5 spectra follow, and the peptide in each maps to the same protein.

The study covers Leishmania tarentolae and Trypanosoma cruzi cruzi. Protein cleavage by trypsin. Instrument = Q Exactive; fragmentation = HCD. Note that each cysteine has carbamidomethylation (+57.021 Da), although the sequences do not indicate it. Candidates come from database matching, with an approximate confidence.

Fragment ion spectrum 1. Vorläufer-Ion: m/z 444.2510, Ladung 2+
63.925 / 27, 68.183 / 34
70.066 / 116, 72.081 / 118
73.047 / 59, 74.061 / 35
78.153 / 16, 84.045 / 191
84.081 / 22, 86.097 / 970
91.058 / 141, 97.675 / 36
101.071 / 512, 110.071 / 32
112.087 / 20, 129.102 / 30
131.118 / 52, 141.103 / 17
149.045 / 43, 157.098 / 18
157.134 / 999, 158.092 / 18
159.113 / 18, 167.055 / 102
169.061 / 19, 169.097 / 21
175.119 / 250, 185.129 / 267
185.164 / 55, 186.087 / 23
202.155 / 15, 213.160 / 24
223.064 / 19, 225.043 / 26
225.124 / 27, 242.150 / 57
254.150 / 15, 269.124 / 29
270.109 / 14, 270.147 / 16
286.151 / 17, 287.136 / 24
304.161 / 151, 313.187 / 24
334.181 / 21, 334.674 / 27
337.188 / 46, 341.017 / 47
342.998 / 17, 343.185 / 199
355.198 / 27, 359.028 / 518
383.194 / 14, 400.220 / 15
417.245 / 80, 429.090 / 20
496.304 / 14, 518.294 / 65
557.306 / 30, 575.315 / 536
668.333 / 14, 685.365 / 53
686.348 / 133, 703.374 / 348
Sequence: ALQGTLER (confidence 99%)
Ions assigned: y1 175.12, y2 304.16, y3 417.25, y4 518.29, y5 575.32, y6 703.37, b2 185.13, b3 313.19, y1-NH3 158.09, y2-H2O 286.15, y2-NH3 287.14, y3-NH3 400.22, y5-H2O 557.31, y6-H2O 685.37, y6-NH3 686.35, y6-H2O++ 343.19, a2 157.13, int(QG) 186.09, int(LQ) 242.15, imm. T 74.06, imm. E-H2O 84.05, imm. L/I 86.10, imm. Q 101.07, imm. R-NH3 112.09

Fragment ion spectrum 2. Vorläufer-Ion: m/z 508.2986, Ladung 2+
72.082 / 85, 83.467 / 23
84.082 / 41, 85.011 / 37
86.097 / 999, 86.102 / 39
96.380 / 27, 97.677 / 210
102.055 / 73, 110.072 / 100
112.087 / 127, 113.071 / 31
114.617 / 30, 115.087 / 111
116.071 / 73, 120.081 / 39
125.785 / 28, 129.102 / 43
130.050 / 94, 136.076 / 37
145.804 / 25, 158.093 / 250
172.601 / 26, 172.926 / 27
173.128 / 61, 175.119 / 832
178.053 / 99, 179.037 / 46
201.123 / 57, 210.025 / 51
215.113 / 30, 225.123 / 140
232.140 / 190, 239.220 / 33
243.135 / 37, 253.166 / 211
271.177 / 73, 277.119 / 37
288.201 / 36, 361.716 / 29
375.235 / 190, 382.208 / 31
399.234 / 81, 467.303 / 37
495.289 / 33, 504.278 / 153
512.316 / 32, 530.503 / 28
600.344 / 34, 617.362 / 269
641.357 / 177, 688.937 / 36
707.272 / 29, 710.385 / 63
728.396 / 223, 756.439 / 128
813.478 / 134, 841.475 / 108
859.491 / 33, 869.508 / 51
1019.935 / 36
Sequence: [+42.0106]-SLRLESIR (confidence 99%)
Ions assigned: y1 175.12, y2 288.20, y3 375.24, y4 504.28, y5 617.36, b1 130.05, b2 243.14, b3 399.23, b4 512.32, b5 641.36, b6 728.40, b7 841.48, y1-NH3 158.09, y2-NH3 271.18, y5-NH3 600.34, y6-NH3 756.44, y7-NH3 869.51, b2-H2O 225.12, b3-NH3 382.21, b4-NH3 495.29, b6-H2O 710.39, a1 102.06, a7 813.48, int(SI-CO) 173.13, int(SI) 201.12, imm. L/I 86.10, imm. R-NH3 112.09

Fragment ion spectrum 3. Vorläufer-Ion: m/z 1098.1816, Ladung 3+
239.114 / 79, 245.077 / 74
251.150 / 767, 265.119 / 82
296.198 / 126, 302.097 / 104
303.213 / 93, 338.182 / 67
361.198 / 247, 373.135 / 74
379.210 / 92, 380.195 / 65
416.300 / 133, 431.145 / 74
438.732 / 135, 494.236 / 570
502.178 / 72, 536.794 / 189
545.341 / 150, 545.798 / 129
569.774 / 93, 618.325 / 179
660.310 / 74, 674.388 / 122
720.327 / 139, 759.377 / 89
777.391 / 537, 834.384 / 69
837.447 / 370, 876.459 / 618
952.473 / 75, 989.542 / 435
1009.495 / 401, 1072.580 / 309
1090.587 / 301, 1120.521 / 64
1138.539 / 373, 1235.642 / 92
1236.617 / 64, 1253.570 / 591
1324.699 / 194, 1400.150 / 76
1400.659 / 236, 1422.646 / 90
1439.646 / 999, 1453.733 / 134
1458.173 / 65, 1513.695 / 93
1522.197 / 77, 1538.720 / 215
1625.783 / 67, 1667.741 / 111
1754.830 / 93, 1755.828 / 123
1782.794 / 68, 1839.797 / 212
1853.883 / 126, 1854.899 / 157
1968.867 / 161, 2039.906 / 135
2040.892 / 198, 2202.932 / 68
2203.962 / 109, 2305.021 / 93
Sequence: HLQDPSVVLTYAEGDEVWDEGDYEELKR (confidence 99%)
Ions assigned: y2 303.21, y3 416.30, y4 545.34, y5 674.39, y6 837.45, y7 952.47, y8 1009.50, y9 1138.54, y9++ 569.77, y10 1253.57, y11 1439.65, y11++ 720.33, y12 1538.72, y13 1667.74, y13++ 834.38, y14 1782.79, y15 1839.80, y16 1968.87, y17 2039.91, y18 2202.93, y24++ 1400.15, b2 251.15, b3 379.21, b4 494.24, b7 777.39, b8 876.46, b8++ 438.73, b9 989.54, b10 1090.59, b10++ 545.80, b12 1324.70, b13 1453.73, b15 1625.78, b16 1754.83, b17 1853.88, y9-H2O 1120.52, b3-H2O 361.20, b6-H2O 660.31, b7-H2O 759.38, b7-H2O++ 380.20, b10-H2O 1072.58, b10-H2O++ 536.79, b11-H2O 1235.64, b11-NH3 1236.62, b11-H2O++ 618.33, int(DE) 245.08, int(TY) 265.12, int(EGD) 302.10, int(AEGD) 373.14, int(EGDE) 431.15, y24++ 13C 1400.66, b16 13C 1755.83, b17 13C 1854.90

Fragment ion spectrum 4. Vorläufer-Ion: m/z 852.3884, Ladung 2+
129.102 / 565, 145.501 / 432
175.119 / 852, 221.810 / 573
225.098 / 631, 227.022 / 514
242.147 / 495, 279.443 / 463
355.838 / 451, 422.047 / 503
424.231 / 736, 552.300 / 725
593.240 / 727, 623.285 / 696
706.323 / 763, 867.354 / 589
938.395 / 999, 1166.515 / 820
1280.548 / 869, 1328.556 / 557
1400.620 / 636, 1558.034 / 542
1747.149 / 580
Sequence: KASHNEVAEDMTSER (confidence 99%)
Ions assigned: y1 175.12, y5 623.29, y7 867.35, y8 938.40, y10 1166.52, y11 1280.55, b4 424.23, b13 1400.62, int(SH) 225.10

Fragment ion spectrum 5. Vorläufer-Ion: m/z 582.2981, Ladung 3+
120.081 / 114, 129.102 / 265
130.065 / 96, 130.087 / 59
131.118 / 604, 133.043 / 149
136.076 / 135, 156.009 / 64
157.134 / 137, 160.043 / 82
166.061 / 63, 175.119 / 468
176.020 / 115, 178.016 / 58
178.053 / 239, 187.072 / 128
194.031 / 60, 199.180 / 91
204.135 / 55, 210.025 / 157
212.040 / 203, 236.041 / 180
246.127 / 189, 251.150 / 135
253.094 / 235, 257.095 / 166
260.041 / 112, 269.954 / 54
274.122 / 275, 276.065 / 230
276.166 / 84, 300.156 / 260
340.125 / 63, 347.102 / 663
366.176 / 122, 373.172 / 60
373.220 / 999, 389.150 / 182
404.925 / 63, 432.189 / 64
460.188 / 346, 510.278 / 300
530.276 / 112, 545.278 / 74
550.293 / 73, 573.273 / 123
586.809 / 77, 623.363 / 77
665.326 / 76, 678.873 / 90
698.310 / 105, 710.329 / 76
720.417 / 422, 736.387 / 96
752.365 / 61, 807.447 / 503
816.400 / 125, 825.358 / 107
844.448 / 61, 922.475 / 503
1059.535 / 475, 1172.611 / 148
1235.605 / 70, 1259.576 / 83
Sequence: ICDALLHDSPLHPTR (confidence 99%)
Ions assigned: y1 175.12, y2 276.17, y3 373.22, y4 510.28, y5 623.36, y6 720.42, y7 807.45, y8 922.48, y9 1059.54, y9++ 530.28, y10 1172.61, y10++ 586.81, y12++ 678.87, y13++ 736.39, y14++ 816.40, b2 274.12, b3 389.15, b4 460.19, b5 573.27, b11 1235.61, a2 246.13, a4 432.19, a5 545.28, int(DA) 187.07, int(LH) 251.15, int(HD) 253.09, int(CD) 276.07, int(DAL) 300.16, int(HDS) 340.13, int(CDA) 347.10, int(LHD) 366.18, imm. C(cam) 133.04

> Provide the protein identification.
Fungal lipase-type domain-containing protein (LtaPh_3521900, A0A640KYU5, Leishmania tarentolae).

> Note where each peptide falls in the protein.
SLRLESIR (2-9), KASHNEVAEDMTSER (148-162), ICDALLHDSPLHPTR (287-301), ALQGTLER (340-347), HLQDPSVVLTYAEGDEVWDEGDYEELKR (497-524).

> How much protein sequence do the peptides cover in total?
Coverage by residue: 74 of 546 (14%).